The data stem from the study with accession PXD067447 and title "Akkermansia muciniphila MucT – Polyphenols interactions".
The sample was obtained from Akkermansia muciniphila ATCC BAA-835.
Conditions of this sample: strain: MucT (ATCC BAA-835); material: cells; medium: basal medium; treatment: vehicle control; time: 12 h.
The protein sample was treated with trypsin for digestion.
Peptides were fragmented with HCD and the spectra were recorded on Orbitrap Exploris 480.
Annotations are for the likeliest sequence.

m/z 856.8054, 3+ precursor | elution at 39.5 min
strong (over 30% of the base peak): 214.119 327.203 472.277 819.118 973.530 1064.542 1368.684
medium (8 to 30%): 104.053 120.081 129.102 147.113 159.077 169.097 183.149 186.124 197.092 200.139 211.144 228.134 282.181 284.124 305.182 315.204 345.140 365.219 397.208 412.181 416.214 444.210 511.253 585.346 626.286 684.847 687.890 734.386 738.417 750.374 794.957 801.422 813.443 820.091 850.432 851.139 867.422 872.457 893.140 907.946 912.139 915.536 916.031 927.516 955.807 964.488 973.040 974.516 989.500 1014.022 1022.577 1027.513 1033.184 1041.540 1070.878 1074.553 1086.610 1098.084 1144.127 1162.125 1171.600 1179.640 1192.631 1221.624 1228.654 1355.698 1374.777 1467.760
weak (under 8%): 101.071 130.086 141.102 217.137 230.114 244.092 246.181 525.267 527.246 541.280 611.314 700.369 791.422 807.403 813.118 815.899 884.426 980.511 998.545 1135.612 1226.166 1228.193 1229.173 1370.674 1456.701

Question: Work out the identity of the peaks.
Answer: 101.071 (Q immonium); 120.081 (F immonium); 129.102 (y1-18); 130.086 (y1-17); 147.113 (y1); 183.149 (a2); 200.139 (y2-18); 211.144 (b2); 282.181 (b3); 305.182 (y3); 397.208 (b4); 525.267 (b5); 687.890 (y12^2+); 738.417 (y13^2+); 794.957 (y14^2+); 819.118 (y22^3+); 851.139 (p-17^3+); 867.422 (b8); 915.536 (y16^2+); 916.031 (y16^2+ 13C); 973.040 (y17^2+); 980.511 (b9); 1022.577 (y18^2+); 1086.610 (y19^2+); 1135.612 (y20-17^2+); 1144.127 (y20^2+); 1179.640 (y21^2+); 1374.777 (y12)

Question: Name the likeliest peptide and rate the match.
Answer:
- IPADQVDQLLTPIFDREAIKSAK (confidence 99%)
Probably mixed in: VNLMTMGPEGAKITNASQLVFFTTATDRNPAK (4+), giving 214.119 (b2); 315.204 (y3); 327.203 (b3); 585.346 (y5); 801.422 (y7); 872.457 (y8); 1074.553 (y10); 1221.624 (y11); 1368.684 (y12); 1467.760 (y13)